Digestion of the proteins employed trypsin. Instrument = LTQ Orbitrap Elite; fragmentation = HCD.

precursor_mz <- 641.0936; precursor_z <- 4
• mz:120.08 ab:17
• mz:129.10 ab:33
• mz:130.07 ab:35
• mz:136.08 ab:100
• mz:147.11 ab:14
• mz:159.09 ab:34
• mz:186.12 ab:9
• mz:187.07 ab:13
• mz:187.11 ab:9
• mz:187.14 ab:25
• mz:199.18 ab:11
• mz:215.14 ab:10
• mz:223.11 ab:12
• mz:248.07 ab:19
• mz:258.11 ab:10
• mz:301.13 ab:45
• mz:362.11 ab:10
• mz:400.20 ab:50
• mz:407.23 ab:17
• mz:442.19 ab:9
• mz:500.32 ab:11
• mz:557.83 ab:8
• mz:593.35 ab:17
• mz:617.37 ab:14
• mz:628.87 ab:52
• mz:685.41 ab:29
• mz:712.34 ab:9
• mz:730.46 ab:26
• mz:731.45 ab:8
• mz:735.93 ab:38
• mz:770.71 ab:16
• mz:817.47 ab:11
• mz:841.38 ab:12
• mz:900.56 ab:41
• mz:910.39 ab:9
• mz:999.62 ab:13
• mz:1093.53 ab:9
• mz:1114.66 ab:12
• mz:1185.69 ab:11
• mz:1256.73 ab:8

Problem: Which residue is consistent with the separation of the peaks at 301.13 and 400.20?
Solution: The residue mass of valine (V) is 99.07, which matches the gap of 99.07.

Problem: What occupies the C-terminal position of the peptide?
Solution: Lysine, symbol K.

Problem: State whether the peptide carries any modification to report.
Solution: No, there is none to report.

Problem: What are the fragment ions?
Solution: y_1-H2O = 129.10; imm Y = 136.08; y_1 = 147.11; int GE = 187.07; int TL-CO = 187.14; int TL = 215.14; int AAD = 258.11; b_2 = 301.13; b_3 = 400.20; int PGTGE = 442.19; y_9^2 = 500.32; y_10^2 = 557.83; y_11^2 = 593.35; y_5 = 617.37; y_12^2 = 628.87; y_13^2 = 685.41; b_7 = 712.34; y_6 = 730.46; y_14^2 = 735.93; y_15^2 = 817.47; b_8 = 841.38; y_8 = 900.56; y_9 = 999.62; y_10 = 1114.66; y_11 = 1185.69; y_12 = 1256.73

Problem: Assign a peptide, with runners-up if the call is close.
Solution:
- YHVPGTGESYTLAADVGILSRNIK, 99%